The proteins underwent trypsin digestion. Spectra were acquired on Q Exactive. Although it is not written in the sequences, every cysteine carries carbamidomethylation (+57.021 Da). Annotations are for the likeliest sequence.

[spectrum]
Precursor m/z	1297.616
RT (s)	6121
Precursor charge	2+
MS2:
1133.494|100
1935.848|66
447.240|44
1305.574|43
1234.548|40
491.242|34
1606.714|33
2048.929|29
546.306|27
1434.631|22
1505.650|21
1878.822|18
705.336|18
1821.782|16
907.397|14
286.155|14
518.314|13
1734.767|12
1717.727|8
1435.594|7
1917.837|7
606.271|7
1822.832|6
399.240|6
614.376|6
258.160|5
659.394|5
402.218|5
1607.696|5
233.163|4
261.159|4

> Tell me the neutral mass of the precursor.
By the relation M = (m/z − 1.00728) × 2, M is 2593.217 Da.

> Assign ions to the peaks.
233.16: a2 | 258.16: WV-28 internal | 261.16: b2 | 286.16: WV internal | 399.24: LWV internal | 447.24: b3 | 491.24: y4 | 518.31: a4 | 546.31: b4 | 606.27: y5 | 659.39: b5 | 705.34: y6 | 907.40: y8 | 1133.49: y10 | 1234.55: y11 | 1305.57: y12 | 1434.63: y13 | 1505.65: y14 | 1606.71: y15 | 1717.73: y16-17 | 1734.77: y16 | 1821.78: y17 | 1878.82: y18 | 1917.84: y19-18 | 1935.85: y19 | 2048.93: y20

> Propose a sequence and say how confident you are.
FLWVLGGSQTAEATPESDVDANMR - 0.99

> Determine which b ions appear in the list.
b2, b3, b4 and b5.

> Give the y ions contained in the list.
y4, y5, y6, y8, y10, y11, y12, y13, y14, y15, y16, y17, y18, y19 and y20.

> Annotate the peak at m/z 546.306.
m/z 546.306, ion b4, the first 4 residues (FLWV), charge 1+.